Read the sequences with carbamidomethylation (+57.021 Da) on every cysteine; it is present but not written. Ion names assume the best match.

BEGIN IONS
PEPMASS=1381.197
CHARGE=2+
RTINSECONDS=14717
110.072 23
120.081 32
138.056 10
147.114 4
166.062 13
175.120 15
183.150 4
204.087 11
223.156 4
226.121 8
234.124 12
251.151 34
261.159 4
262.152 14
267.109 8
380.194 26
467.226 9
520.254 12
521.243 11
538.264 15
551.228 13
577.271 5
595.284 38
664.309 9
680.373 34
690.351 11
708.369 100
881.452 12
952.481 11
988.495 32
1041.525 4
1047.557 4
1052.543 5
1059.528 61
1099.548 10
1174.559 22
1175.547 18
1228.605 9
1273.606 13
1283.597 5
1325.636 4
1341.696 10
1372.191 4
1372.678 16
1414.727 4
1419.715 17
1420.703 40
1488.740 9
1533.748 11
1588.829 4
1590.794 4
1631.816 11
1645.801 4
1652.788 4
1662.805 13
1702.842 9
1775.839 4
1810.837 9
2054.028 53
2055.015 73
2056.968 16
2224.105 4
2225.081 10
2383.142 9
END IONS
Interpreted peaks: 175.120 y(1), 262.152 y(2), 551.228 y(4), 664.309 y(5), 988.495 y(8), 1059.528 y(9), 1174.559 y(10), 1273.606 y(11), 1420.703 y(12), 1533.748 y(13), 1662.805 y(14), 2054.028 y(17), 2224.105 y(19), 251.151 b(2), 380.194 b(3), 467.226 b(4), 538.264 b(5), 595.284 b(6), 708.369 b(7), 952.481 b(9), 1099.548 b(10), 1228.605 b(11), 1341.696 b(12), 1488.740 b(13), 1702.842 b(15), 1041.525 y(9)-H2O, 1645.801 y(14)-NH3, 520.254 b(5)-H2O, 577.271 b(6)-H2O, 690.351 b(7)-H2O, 223.156 a(2), 680.373 a(7), 1372.191 precursor-H2O++, 1372.678 precursor-NH3++, 261.159 IF internal, 267.109 HE internal, 521.243 PFFE internal, 110.072 H immonium, 120.081 F immonium, 2055.015 y(17) isotope
Potential peptides:
* IHESAGLPFFEIFVDAPLNICESR (good, 90%)
Mods: only the fixed ones; Calculated monoisotopic mass: 2760.3581 Da; Share of listed intensity explained: 80%; Bonds covered: 18 of 23; Measured neutral mass: 2760.379 Da; Order not fixed by the main ion series: I1-H2, P8-F9, P17-N19, C21-E22

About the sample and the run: Origin (species): Homo sapiens. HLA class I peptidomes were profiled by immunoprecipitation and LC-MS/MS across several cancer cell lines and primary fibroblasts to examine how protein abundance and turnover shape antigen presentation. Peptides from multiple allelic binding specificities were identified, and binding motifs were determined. Conditions of this sample: material: cells; extract: HLA class I bound peptides (immunoprecipitation); fraction: SCX fraction 3. The method of fragmentation was HCD.